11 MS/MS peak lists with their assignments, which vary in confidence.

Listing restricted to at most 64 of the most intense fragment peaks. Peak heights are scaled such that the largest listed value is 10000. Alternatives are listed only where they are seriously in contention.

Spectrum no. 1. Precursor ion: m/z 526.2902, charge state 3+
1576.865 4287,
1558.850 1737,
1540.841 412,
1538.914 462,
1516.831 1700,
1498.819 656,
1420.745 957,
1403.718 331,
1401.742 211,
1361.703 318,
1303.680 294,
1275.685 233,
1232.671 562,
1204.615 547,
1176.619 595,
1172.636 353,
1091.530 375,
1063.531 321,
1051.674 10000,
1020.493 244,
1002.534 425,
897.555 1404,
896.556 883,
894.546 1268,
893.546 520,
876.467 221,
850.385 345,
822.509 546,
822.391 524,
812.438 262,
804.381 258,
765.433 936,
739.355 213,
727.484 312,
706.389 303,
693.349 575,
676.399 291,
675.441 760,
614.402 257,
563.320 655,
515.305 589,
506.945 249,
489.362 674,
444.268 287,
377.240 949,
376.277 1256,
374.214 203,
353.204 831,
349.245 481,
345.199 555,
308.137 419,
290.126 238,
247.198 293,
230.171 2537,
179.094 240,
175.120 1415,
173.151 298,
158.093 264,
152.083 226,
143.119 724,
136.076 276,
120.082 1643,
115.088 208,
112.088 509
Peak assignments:
ion	m/z
Imm-R-NH3	112.088
y1-NH3	158.093
y1	175.120
whole tag	230.171
b1	345.199
b2	444.268
b3	515.305
y6	614.402
y7	727.484
a6	822.391
b6	850.385
y8-H2O	876.467
b8	1020.493
a9	1063.531
b9	1091.530
a10	1176.619
b10	1204.615
y12	1232.671
a11	1275.685
b11	1303.680
p	1576.865
Ranked matches: {"[+229.1629]-DVAPAELGALVVR, carrying a calcium ion in place of two protons (+37.947 Da) at an undetermined site": 0.40}
Neutral mass: 1575.849 Da

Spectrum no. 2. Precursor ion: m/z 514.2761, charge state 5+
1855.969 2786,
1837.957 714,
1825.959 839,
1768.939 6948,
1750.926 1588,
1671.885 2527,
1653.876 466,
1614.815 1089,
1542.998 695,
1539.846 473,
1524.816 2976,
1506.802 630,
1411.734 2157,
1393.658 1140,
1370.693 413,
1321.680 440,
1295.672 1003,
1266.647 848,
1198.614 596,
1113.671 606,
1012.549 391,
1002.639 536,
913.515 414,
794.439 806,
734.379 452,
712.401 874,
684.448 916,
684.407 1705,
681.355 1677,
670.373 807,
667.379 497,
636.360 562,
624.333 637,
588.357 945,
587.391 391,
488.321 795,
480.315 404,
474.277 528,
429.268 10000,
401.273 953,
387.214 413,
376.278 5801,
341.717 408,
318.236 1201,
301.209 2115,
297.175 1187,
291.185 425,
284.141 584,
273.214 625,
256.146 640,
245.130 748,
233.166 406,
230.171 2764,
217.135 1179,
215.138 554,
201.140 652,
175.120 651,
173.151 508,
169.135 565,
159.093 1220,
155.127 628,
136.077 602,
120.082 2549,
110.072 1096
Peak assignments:
ion	m/z
Imm-F	120.082
Imm-W	159.093
int PF-CO	217.135
whole tag	230.171
int PF	245.130
int PW-CO	256.146
a1	273.214
int PW	284.141
b1	301.209
y1	376.278
a2	401.273
b2	429.268
y2-NH3	474.277
y3	588.357
y14^3	681.355
a4	684.407
b4	712.401
y5	1002.639
y7-NH3	1266.647
y9	1411.734
y10-H2O	1506.802
y10	1524.816
y11-H2O	1653.876
y11	1671.885
y12-H2O	1750.926
y12	1768.939
y13-H2O	1837.957
y13	1855.969
Ranked matches: {"[+229.1629]-AQPWSPFIAGNEGK[+229.1629]PDK[+229.1629], carrying a calcium ion in place of two protons (+37.947 Da) at an undetermined site": 0.90}
Neutral mass: 2566.344 Da

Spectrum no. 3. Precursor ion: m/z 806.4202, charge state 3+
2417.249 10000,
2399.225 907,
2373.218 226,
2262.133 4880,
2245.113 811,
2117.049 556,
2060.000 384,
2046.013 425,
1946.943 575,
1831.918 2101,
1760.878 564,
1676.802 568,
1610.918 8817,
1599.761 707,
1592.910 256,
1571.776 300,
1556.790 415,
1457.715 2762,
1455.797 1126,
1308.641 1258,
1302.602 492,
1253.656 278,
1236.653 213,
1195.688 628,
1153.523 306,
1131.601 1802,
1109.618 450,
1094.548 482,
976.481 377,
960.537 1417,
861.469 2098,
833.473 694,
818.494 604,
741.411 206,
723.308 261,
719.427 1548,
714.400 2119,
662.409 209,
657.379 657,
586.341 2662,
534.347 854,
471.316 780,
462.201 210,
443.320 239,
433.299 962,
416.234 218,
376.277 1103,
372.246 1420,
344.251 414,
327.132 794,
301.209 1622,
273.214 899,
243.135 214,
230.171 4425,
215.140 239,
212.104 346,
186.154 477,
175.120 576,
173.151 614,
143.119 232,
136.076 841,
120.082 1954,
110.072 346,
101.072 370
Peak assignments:
ion	m/z
Imm-Q	101.072
Imm-F	120.082
Imm-Y	136.076
int PN	212.104
whole tag	230.171
a1	273.214
b1	301.209
a2	344.251
b2	372.246
y1	376.277
y2	433.299
a3	443.320
b3	471.316
y3	534.347
b4	586.341
b5	657.379
y4	662.409
b6	714.400
y5	719.427
y6	818.494
a7	833.473
b7	861.469
b8	960.537
y8	1109.618
b11	1308.641
y11	1457.715
y12	1556.790
a13	1571.776
b13	1599.761
y14	1760.878
y15	1831.918
y16	1946.943
y17	2046.013
y18	2117.049
p	2417.249
Ranked matches: {"[+229.1629]-AAVDAGFVPNDYQVGQTGK[+229.1629] and a sodium ion in place of a proton (+21.982 Da), position not fixed by the fragments": 0.90}
Neutral mass: 2416.239 Da

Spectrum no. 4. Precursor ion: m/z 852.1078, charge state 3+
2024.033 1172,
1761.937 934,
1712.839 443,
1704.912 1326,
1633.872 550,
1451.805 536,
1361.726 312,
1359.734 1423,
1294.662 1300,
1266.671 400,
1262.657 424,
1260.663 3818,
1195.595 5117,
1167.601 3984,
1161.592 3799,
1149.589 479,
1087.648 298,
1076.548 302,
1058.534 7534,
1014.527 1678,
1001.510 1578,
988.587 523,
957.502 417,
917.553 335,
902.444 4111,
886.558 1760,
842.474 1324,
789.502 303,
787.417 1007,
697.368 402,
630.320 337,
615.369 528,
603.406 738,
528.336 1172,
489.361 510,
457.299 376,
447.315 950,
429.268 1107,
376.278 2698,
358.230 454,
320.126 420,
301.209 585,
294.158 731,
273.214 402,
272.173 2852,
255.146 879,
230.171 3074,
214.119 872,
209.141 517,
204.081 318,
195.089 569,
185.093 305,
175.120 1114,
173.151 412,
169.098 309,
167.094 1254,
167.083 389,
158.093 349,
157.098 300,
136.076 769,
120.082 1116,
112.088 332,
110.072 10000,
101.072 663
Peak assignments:
ion	m/z
Imm-Q	101.072
Imm-H	110.072
Imm-R-NH3	112.088
Imm-F	120.082
int VG	157.098
y1-NH3	158.093
int GH-CO	167.094
y1	175.120
int GH	195.089
whole tag	230.171
y2-NH3	255.146
y2	272.173
a1	273.214
int VGH	294.158
b1	301.209
int FGN[+0.9840]	320.126
b2	429.268
b3	528.336
b4	615.369
y5	630.320
b12^2	697.368
b6	787.417
y7	842.474
b7	902.444
y8	957.502
b8	1001.510
y9	1014.527
b9	1058.534
y10	1161.592
a10	1167.601
b10	1195.595
y11	1260.663
a11	1266.671
b11	1294.662
y12	1359.734
b15	1712.839
Ranked matches: {"[+229.1629]-AQVSGDDVGHVVFGN[+0.9840]VIQTEPR": 0.99}
Calculated monoisotopic mass: 2553.3026 Da; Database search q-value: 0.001; Neutral mass: 2553.302 Da

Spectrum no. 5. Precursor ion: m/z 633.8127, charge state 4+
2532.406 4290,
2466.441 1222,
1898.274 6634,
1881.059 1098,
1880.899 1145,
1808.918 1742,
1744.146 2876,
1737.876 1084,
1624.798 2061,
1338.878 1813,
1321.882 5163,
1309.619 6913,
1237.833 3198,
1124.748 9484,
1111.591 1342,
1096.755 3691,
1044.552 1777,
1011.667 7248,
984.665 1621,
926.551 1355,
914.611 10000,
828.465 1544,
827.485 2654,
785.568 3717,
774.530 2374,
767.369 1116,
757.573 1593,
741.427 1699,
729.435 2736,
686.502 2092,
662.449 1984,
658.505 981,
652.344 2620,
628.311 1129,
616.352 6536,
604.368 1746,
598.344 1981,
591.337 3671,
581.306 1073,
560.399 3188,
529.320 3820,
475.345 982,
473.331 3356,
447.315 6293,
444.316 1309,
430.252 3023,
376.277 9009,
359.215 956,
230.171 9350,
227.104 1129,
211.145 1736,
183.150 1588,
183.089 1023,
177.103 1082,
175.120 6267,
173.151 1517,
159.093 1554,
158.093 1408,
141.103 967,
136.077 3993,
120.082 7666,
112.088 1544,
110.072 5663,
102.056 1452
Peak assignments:
ion	m/z
Imm-E	102.056
Imm-R-NH3	112.088
Imm-F	120.082
y1-NH3	158.093
y1	175.120
whole tag	230.171
b1	359.215
b2	430.252
b3	529.320
y5	581.306
b4-H2O	598.344
b4	616.352
y6	652.344
b5	729.435
b15	1880.899
Ranked matches: {"[+229.1629]-EAVSLVTNPNTC[+57.0215]VIDASTAFR with a potassium ion in place of a proton (+37.956 Da); the site is not settled": 0.40}
Neutral mass: 2531.222 Da

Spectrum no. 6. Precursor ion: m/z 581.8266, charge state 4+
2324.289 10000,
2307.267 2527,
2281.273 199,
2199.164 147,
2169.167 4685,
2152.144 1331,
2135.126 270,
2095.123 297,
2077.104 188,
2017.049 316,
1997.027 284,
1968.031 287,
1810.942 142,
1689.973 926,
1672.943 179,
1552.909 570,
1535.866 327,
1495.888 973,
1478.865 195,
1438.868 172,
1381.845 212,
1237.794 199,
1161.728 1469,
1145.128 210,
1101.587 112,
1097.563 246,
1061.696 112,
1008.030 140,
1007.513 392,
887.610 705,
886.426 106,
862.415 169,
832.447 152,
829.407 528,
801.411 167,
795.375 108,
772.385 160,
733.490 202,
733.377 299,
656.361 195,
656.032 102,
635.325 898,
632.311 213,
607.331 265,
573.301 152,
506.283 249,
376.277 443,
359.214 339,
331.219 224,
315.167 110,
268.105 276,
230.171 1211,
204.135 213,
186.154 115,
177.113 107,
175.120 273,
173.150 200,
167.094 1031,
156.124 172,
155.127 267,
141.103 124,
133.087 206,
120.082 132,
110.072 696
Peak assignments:
ion	m/z
Imm-H	110.072
Imm-F	120.082
whole tag	230.171
a1	331.219
b1	359.214
y1	376.277
b2	506.283
a3	607.331
b3	635.325
y13^3	656.032
y13^3 13C	656.361
b4	772.385
a5	801.411
b5	829.407
y4	887.610
y6	1237.794
y8	1381.845
y9-NH3	1478.865
y9	1495.888
y10	1552.909
y11-NH3	1672.943
y11	1689.973
p	2324.289
Ranked matches: {"[+229.1629]-EFEHGNSGH[+57.0215]RPGK[+229.1629]K[+229.1629]": 0.55, "[+229.1629]-EFEH[+57.0215]GNSGHRPGK[+229.1629]K[+229.1629]": 0.15}
Neutral mass: 2323.277 Da

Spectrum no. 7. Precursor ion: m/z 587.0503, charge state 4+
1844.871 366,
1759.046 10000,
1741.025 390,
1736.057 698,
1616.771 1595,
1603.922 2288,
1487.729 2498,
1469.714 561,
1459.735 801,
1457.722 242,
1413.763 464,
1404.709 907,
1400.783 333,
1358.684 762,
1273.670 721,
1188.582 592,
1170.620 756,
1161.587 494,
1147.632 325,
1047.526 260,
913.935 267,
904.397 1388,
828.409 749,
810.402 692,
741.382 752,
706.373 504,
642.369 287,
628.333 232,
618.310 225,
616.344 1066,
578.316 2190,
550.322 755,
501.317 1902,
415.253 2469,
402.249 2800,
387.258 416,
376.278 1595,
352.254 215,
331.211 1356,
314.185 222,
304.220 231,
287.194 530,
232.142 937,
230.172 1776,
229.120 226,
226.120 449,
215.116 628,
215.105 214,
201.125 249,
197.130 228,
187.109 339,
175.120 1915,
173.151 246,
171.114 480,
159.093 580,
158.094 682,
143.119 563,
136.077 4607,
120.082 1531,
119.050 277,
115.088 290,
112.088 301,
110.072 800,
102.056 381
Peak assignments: none
Ranked matches: none found
Neutral mass: 2344.172 Da

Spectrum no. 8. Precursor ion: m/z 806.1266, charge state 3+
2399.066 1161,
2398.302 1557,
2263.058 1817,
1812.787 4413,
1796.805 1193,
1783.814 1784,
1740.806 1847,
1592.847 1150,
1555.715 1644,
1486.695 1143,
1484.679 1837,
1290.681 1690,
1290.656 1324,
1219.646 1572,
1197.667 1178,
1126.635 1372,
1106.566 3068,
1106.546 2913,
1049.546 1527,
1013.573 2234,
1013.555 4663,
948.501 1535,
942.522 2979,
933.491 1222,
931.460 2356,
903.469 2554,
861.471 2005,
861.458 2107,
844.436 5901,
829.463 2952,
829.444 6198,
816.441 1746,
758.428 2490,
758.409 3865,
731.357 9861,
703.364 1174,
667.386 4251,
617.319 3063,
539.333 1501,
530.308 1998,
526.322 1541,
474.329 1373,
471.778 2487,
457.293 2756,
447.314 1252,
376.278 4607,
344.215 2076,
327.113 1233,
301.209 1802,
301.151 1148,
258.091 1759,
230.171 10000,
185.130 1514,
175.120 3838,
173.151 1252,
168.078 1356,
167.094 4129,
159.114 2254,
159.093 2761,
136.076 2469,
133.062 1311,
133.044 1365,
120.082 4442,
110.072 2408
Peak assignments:
ion	m/z
Imm-H	110.072
Imm-Y	136.076
b1	301.209
y1	376.278
b3	530.308
y2	539.333
y4	667.386
b5	758.428
b6	829.463
y5-NH3	844.436
y5	861.471
y6-NH3	931.460
b7	942.522
y6	948.501
b8	1013.573
y7	1049.546
y8	1106.566
b9	1126.635
y9	1219.646
y10	1290.681
Ranked matches: {"[+229.1629]-ATQLDALAIAIGTSH[+57.0215]GAYK[+229.1629]": 0.75}
Neutral mass: 2415.358 Da

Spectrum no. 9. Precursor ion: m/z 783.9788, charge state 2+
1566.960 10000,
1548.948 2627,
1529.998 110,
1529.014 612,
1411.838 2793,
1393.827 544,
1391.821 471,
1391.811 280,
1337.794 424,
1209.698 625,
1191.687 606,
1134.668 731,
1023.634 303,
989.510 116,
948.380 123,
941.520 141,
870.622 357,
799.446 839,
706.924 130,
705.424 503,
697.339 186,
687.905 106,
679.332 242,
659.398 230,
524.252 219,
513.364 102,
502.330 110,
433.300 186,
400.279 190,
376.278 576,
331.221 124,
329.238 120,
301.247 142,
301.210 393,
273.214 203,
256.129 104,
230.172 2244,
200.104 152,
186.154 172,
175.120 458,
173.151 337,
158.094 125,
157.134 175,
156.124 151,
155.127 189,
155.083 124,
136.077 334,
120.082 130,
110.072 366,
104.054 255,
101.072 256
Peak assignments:
ion	m/z
whole tag	230.172
a1	273.214
b1	301.210
y1	376.278
b2	400.279
y2	433.300
b3	513.364
y4-H2O	679.332
y4	697.339
b4	870.622
b6	1134.668
b7	1191.687
p	1566.960
Ranked matches: {"[+229.1629]-AVLK[+229.1629]PEGK[+229.1629] + a calcium ion in place of two protons (+37.947 Da) (site open)": 0.40}
Neutral mass: 1565.943 Da

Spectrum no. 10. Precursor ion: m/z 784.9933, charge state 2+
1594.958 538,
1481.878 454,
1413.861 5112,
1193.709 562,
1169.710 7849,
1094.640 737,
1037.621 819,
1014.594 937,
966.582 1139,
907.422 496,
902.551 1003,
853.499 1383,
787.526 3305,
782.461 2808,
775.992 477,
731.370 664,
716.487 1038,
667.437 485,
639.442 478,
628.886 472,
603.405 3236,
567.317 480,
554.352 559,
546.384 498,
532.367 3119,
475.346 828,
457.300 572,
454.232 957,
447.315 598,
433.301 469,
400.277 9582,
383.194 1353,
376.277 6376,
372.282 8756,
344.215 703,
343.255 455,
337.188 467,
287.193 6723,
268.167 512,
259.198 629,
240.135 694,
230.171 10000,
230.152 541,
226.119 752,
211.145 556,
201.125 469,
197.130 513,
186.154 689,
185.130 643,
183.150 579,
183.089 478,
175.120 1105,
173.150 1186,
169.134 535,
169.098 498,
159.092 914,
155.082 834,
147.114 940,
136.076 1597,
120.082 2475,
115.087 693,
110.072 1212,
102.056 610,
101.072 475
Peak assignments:
ion	m/z
int PG	155.082
int IP-CO	183.150
int AL	185.130
int IP	211.145
whole tag	230.171
a1	259.198
int IPG	268.167
b1	287.193
a2	372.282
y1	376.277
int PGLD	383.194
b2	400.277
int PGLDA	454.232
y2	475.346
y3	532.367
b4	554.352
int PGLDAL	567.317
y4	603.405
a5	639.442
b5	667.437
y5	716.487
p-H2O^2	775.992
b6	782.461
y6	787.526
b7	853.499
y7	902.551
b8	966.582
b9	1037.621
b10	1094.640
y10	1169.710
b11	1193.709
Ranked matches: {"[+229.1629]-GIPGLDALAGVK[+229.1629]": 0.99}
Calculated monoisotopic mass: 1567.9703 Da; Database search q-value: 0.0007; Neutral mass: 1567.972 Da

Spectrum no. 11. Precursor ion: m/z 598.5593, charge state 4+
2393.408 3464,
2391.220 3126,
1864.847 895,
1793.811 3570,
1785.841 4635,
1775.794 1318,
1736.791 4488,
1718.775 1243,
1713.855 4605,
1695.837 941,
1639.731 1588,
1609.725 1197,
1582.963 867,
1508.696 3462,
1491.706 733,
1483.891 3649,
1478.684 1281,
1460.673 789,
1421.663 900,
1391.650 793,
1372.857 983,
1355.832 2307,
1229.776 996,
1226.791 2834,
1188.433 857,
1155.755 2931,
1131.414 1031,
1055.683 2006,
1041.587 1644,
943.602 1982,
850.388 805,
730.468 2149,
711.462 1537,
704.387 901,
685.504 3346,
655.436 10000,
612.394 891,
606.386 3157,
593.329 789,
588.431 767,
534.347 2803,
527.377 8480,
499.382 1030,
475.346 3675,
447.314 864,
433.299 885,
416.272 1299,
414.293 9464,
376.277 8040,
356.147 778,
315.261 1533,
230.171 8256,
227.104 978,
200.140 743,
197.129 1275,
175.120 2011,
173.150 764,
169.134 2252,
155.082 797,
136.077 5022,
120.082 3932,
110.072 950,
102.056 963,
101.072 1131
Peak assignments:
ion	m/z
Imm-Q	101.072
Imm-Y	136.077
int GP	155.082
whole tag	230.171
a1	315.261
y1	376.277
b2	414.293
y2	475.346
a3	499.382
b3	527.377
y3	606.386
b5	655.436
y11	1421.663
y12	1508.696
y13	1639.731
y14-H2O	1718.775
y14	1736.791
y15-H2O	1775.794
b16	1785.841
y15	1793.811
y16	1864.847
p	2391.220
Ranked matches: {"[+229.1629]-IAIAGPMSGSVAQYGDMVK[+229.1629] with a calcium ion in place of two protons (+37.947 Da) (unlocalised)": 0.90}
Neutral mass: 2390.208 Da

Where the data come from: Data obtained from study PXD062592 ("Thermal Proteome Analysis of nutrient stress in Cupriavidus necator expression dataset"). The biological source of the sample is Cupriavidus necator H16. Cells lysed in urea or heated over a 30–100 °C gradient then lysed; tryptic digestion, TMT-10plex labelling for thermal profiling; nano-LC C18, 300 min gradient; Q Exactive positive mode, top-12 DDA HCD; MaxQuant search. Digestion was done with trypsin. Analysis was carried out on Q Exactive. Where isotope peaks gave a fragment's charge, it was converted to its singly charged m/z.